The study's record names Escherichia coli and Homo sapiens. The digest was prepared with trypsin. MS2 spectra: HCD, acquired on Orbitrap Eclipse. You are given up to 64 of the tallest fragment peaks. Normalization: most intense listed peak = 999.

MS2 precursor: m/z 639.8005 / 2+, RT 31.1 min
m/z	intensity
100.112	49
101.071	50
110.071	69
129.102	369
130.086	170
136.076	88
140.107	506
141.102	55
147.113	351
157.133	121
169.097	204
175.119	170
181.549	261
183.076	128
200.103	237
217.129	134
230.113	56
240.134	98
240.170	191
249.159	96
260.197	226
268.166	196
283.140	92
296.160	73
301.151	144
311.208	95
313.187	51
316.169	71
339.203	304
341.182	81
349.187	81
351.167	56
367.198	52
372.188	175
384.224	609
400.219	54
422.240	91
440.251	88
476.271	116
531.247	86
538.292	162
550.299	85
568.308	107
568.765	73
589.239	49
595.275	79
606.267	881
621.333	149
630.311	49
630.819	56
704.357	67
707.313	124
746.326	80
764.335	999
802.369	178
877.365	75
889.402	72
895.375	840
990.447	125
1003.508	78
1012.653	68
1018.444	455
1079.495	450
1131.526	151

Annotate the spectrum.
175.119 y1
606.267 y5
707.313 y6
764.335 y7
895.375 y8
1079.495 y9
200.103 b2
384.224 b3
589.239 y5-NH3
746.326 y7-H2O
877.365 y8-H2O
531.247 y9-H2O++
595.275 y10-H2O++
183.076 b2-NH3
367.198 b3-NH3
313.187 internal-QK[Propionyl]
316.169 internal-K[Propionyl]M
101.071 immonium Q

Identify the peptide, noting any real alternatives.
#1 AQK[Propionyl]MGTPSC[Carbamidomethyl]SR: 0.90

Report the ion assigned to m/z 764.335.
It is y7 at m/z 764.335: the last 7 residues (GTPSCSR), charge 1+.

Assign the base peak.
m/z 764.335: y7, the last 7 residues (GTPSCSR), charge 1+.